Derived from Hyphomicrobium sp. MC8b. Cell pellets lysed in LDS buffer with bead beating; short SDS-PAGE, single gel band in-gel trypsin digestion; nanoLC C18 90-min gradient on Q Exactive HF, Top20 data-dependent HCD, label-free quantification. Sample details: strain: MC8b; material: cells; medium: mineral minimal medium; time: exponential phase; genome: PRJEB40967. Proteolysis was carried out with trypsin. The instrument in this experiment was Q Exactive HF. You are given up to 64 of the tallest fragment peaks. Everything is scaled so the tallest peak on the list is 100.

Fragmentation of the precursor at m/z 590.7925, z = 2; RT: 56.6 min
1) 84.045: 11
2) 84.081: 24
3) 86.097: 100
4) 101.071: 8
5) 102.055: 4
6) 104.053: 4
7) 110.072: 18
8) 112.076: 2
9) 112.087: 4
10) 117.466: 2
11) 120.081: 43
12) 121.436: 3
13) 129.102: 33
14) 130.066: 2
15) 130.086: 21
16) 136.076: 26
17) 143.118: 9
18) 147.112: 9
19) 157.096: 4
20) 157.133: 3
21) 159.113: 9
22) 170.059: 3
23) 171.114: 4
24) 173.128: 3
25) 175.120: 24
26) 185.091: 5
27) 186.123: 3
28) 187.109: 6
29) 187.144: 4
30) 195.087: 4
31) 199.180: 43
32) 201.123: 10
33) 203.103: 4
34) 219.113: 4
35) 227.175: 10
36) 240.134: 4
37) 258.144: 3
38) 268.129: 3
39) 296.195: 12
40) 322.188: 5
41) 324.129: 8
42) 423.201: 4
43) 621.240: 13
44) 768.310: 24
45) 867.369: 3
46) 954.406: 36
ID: LISVFGC(+57.02)GGDR (98%)
PTMs: carbamidomethylation on C7
Monoisotopic mass: 1179.5706 Da
Precursor mass error: -0.2 ppm
Intensity explained: 59%
Measured neutral mass: 1179.570 Da
Interpreted peaks: {"imm. L/I": 86.097, "imm. R-NH3": 112.087, "imm. F": 120.081, "SV-CO internal": 159.113, "IS-CO internal": 173.128, "y1": 175.120, "SV internal": 187.109, "a2": 199.180, "IS internal": 201.123, "b2": 227.175, "b3-H2O": 296.195, "y6": 621.240, "y7": 768.310, "y8": 867.369, "y9": 954.406}